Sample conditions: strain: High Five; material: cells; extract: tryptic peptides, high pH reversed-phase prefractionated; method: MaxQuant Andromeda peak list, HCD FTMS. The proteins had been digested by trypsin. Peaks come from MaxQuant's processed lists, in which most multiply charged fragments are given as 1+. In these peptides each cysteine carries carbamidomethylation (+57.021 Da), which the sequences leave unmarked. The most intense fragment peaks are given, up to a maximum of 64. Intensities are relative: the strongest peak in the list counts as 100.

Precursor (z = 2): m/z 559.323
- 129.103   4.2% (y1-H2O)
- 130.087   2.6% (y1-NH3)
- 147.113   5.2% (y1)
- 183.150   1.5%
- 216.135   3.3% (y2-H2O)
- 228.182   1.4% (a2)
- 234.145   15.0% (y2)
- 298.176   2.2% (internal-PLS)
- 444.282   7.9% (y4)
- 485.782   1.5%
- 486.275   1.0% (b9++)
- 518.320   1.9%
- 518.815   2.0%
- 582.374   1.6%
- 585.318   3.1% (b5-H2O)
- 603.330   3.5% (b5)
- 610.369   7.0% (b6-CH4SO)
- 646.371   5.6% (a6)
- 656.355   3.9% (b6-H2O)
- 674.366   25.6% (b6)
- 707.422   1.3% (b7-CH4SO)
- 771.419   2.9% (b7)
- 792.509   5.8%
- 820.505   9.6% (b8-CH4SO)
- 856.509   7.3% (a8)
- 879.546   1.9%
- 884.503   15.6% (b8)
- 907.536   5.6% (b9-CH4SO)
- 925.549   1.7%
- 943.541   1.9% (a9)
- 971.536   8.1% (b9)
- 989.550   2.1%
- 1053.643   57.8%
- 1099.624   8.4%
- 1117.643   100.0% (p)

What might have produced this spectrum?
RVLM(ox)SAPLSK, 0.99

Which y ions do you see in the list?
y1, y2 and y4.

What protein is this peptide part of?
Ribosomal protein L26 (Q962T4, Spodoptera frugiperda), residues 27 to 36; number of other genes with the same peptide: 1.